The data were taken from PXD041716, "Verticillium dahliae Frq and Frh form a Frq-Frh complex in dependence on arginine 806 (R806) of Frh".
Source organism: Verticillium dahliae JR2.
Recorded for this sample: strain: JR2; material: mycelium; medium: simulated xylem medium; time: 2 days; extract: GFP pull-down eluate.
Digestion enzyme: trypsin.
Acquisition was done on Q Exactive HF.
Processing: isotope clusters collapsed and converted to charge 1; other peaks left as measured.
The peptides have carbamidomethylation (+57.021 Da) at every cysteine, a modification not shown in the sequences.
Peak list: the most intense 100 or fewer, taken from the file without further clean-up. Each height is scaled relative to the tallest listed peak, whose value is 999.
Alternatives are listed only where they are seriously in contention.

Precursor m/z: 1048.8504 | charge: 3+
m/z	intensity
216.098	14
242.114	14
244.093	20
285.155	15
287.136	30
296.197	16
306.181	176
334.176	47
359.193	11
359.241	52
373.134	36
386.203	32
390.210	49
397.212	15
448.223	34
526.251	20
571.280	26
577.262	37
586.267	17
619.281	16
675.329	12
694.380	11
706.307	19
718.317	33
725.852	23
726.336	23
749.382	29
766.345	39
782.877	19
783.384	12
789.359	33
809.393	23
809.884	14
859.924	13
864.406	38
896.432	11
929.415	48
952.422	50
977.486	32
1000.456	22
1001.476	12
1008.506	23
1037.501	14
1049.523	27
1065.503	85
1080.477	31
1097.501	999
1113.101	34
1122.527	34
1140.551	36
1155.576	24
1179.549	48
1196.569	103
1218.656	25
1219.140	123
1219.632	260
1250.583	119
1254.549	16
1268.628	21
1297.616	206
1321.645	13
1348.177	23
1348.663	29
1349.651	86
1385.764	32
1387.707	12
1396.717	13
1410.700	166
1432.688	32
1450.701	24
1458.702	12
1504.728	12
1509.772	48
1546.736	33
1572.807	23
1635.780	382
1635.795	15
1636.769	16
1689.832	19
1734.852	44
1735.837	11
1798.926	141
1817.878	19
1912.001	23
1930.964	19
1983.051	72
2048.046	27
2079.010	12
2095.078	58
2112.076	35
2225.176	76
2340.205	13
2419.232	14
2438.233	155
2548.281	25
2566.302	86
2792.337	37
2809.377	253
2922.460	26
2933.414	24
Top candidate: MRETAEAYLGGAVTNAVITVPAYFNDSQR [99%]
PTMs: none; Chemical formula: C137H214N38O45S; Monoisotopic mass: 3143.5346 Da; Mass error: -1.7 ppm; Bonds covered: 20 of 28; Taxon: Verticillium dahliae; Order not shown by the fragments: M1-E6, N25-D26, S27-R29
Matched peaks:
216.098  internal-TN
285.155  internal-NAV
287.136  internal-TNA
334.176  internal-YLG
386.203  internal-AVTN
390.210  y3+
619.281  y5+
675.329  b13++
718.317  b6+
725.852  b14++
766.345  y6+
782.877  b15++
783.384  b15++ iso1
789.359  b7+
809.393  b16-H2O++
809.884  b16-NH3++
929.415  y7+
952.422  b8+
1000.456  y8+
1065.503  b9+
1080.477  y9-NH3+
1097.501  y9+
1122.527  b10+
1179.549  b11+
1196.569  y10+
1250.583  b12+
1297.616  y11+
1349.651  b13+
1410.700  y12+
1432.688  b14-H2O+
1450.701  b14+
1509.772  y13+
1546.736  b15-H2O+
1635.780  b16+
1636.769  b16+ iso1
1734.852  b17+
1930.964  b19-H2O+
2048.046  b20+